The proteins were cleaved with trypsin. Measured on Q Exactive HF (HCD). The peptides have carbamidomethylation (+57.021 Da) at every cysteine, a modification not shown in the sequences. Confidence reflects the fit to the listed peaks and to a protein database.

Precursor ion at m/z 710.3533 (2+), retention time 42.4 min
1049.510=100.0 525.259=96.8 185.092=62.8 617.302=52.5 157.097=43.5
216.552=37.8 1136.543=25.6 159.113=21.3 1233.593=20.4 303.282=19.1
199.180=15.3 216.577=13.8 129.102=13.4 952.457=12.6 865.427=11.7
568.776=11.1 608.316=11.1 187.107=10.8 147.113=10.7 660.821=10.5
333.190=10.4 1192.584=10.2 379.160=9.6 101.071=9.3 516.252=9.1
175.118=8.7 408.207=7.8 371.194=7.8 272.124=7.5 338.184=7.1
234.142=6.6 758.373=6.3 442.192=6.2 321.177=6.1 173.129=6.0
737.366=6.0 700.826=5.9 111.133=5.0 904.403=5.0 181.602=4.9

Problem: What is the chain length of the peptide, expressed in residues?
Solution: 14 residues.

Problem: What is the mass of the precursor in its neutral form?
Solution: 1418.692 Da; that is (m/z − 1.00728) times 2.

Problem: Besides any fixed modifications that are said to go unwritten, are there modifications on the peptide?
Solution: No modification to report.

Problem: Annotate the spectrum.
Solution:
101.07 Imm-Q
129.10 y1-18
147.11 y1
157.10 internal SP-28
159.11 a2
185.09 internal SP
187.11 b2
234.14 y2
272.12 internal SPS
321.18 y3
371.19 b4
408.21 y4
442.19 internal PSQE
516.25 y10-18^2
525.26 y10^2
568.78 y11^2
617.30 y12^2
660.82 y13^2
737.37 y7
865.43 y8
952.46 y9
1049.51 y10
1136.54 y11
1233.59 y12

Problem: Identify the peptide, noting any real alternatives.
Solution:
1. VSPSPSQESLSSSK [secure]

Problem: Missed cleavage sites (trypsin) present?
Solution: None present.